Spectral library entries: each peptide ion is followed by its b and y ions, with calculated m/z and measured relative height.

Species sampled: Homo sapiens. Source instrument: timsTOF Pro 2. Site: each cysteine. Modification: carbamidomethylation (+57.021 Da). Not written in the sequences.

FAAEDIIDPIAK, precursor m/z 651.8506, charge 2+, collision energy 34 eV
1) m/z 290.150 intensidad 100 [b3]
2) m/z 428.287 intensidad 58 [y4]
3) m/z 534.219 intensidad 99 [b5]
4) m/z 543.314 intensidad 56 [y5]
5) m/z 647.304 intensidad 75 [b6]
6) m/z 656.398 intensidad 44 [y6]
7) m/z 760.388 intensidad 49 [b7]
8) m/z 769.482 intensidad 76 [y7]
9) m/z 875.415 intensidad 79 [b8]
10) m/z 884.509 intensidad 38 [y8]
11) m/z 1013.551 intensidad 20 [y9]
12) m/z 1084.589 intensidad 54 [y10]
13) m/z 1155.626 intensidad 17 [y11]

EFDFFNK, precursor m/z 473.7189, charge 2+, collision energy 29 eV
1) m/z 261.156 intensidad 33 [y2]
2) m/z 408.224 intensidad 100 [y3]
3) m/z 555.293 intensidad 89 [y4]
4) m/z 670.320 intensidad 80 [y5]
5) m/z 817.388 intensidad 38 [y6]

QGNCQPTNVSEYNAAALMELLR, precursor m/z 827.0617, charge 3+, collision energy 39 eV
1) m/z 401.287 intensidad 11 [y3]
2) m/z 460.161 intensidad 60 [b4]
3) m/z 530.330 intensidad 30 [y4]
4) m/z 588.219 intensidad 46 [b5]
5) m/z 632.840 intensidad 60 [y11++]
6) m/z 661.370 intensidad 78 [y5]
7) m/z 685.272 intensidad 47 [b6]
8) m/z 697.361 intensidad 37 [y12++]
9) m/z 774.454 intensidad 34 [y6]
10) m/z 786.320 intensidad 43 [b7]
11) m/z 845.491 intensidad 100 [y7]
12) m/z 900.363 intensidad 33 [b8]
13) m/z 916.528 intensidad 33 [y8]
14) m/z 946.483 intensidad 41 [y17++]
15) m/z 987.566 intensidad 46 [y9]
16) m/z 999.431 intensidad 70 [b9]
17) m/z 1101.609 intensidad 54 [y10]
18) m/z 1215.506 intensidad 15 [b11]
19) m/z 1264.672 intensidad 17 [y11]
20) m/z 1378.569 intensidad 46 [b12]
21) m/z 1393.714 intensidad 25 [y12]

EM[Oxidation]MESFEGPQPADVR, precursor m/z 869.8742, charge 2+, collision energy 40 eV
1) m/z 274.187 intensidad 45 [y2]
2) m/z 277.085 intensidad 48 [b2]
3) m/z 389.214 intensidad 54 [y3]
4) m/z 408.126 intensidad 56 [b3]
5) m/z 460.251 intensidad 11 [y4]
6) m/z 537.168 intensidad 36 [b4]
7) m/z 557.304 intensidad 100 [y5]
8) m/z 624.200 intensidad 25 [b5]
9) m/z 782.416 intensidad 89 [y7]
10) m/z 839.437 intensidad 68 [y8]
11) m/z 900.311 intensidad 8 [b7]
12) m/z 957.333 intensidad 33 [b8]
13) m/z 968.480 intensidad 23 [y9]
14) m/z 1115.548 intensidad 24 [y10]
15) m/z 1182.444 intensidad 21 [b10]
16) m/z 1202.580 intensidad 51 [y11]
17) m/z 1331.623 intensidad 25 [y12]
18) m/z 1462.663 intensidad 7 [y13]

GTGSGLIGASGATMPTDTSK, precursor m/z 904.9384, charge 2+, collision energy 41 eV
1) m/z 234.145 intensidad 52 [y2]
2) m/z 335.193 intensidad 30 [y3]
3) m/z 450.219 intensidad 31 [y4]
4) m/z 473.235 intensidad 36 [b6]
5) m/z 586.320 intensidad 65 [b7]
6) m/z 643.341 intensidad 66 [b8]
7) m/z 648.320 intensidad 100 [y6]
8) m/z 714.378 intensidad 44 [b9]
9) m/z 779.360 intensidad 23 [y7]
10) m/z 801.410 intensidad 19 [b10]
11) m/z 880.408 intensidad 33 [y8]
12) m/z 929.469 intensidad 31 [b12]
13) m/z 951.445 intensidad 40 [y9]
14) m/z 1008.467 intensidad 14 [y10]
15) m/z 1030.516 intensidad 43 [b13]
16) m/z 1095.499 intensidad 25 [y11]
17) m/z 1161.557 intensidad 7 [b14]
18) m/z 1166.536 intensidad 18 [y12]
19) m/z 1223.557 intensidad 22 [y13]
20) m/z 1336.641 intensidad 32 [y14]
21) m/z 1449.725 intensidad 18 [y15]
22) m/z 1474.684 intensidad 20 [b17]

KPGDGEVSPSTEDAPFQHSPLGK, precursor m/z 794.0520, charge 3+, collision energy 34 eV
1) m/z 505.775 intensidad 99 [y9++]
2) m/z 584.267 intensidad 25 [b6]
3) m/z 650.289 intensidad 100 [b13++]
4) m/z 766.421 intensidad 76 [y7]
5) m/z 770.368 intensidad 36 [b8]
6) m/z 867.421 intensidad 43 [b9]
7) m/z 1010.542 intensidad 42 [y9]
8) m/z 1081.579 intensidad 31 [y10]
9) m/z 1184.543 intensidad 44 [b12]

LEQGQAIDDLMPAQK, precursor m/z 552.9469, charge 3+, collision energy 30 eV
1) m/z 346.208 intensidad 35 [y3]
2) m/z 371.193 intensidad 34 [b3]
3) m/z 428.214 intensidad 39 [b4]
4) m/z 443.261 intensidad 89 [y4]
5) m/z 556.273 intensidad 71 [b5]
6) m/z 574.302 intensidad 42 [y5]
7) m/z 627.310 intensidad 74 [b6]
8) m/z 687.386 intensidad 100 [y6]
9) m/z 740.394 intensidad 20 [b7]
10) m/z 772.375 intensidad 9 [y14++]
11) m/z 802.413 intensidad 35 [y7]
12) m/z 855.421 intensidad 34 [b8]
13) m/z 917.440 intensidad 52 [y8]
14) m/z 970.448 intensidad 24 [b9]
15) m/z 1030.524 intensidad 41 [y9]
16) m/z 1083.532 intensidad 35 [b10]

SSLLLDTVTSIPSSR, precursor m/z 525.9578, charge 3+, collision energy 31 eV
1) m/z 288.155 intensidad 53 [b3]
2) m/z 349.183 intensidad 42 [y3]
3) m/z 401.239 intensidad 35 [b4]
4) m/z 446.236 intensidad 87 [y4]
5) m/z 514.324 intensidad 50 [b5]
6) m/z 559.320 intensidad 67 [y5]
7) m/z 646.352 intensidad 100 [y6]
8) m/z 730.398 intensidad 44 [b7]
9) m/z 747.400 intensidad 32 [y7]
10) m/z 829.467 intensidad 27 [b8]
11) m/z 947.516 intensidad 56 [y9]

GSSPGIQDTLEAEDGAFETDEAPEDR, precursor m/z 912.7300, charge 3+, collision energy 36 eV
1) m/z 419.188 intensidad 46 [y3]
2) m/z 499.251 intensidad 29 [b6]
3) m/z 516.241 intensidad 50 [y4]
4) m/z 587.278 intensidad 100 [y5]
5) m/z 932.396 intensidad 77 [y8]
6) m/z 956.468 intensidad 45 [b10]
7) m/z 1085.511 intensidad 46 [b11]
8) m/z 1208.507 intensidad 42 [y10]
9) m/z 1285.591 intensidad 34 [b13]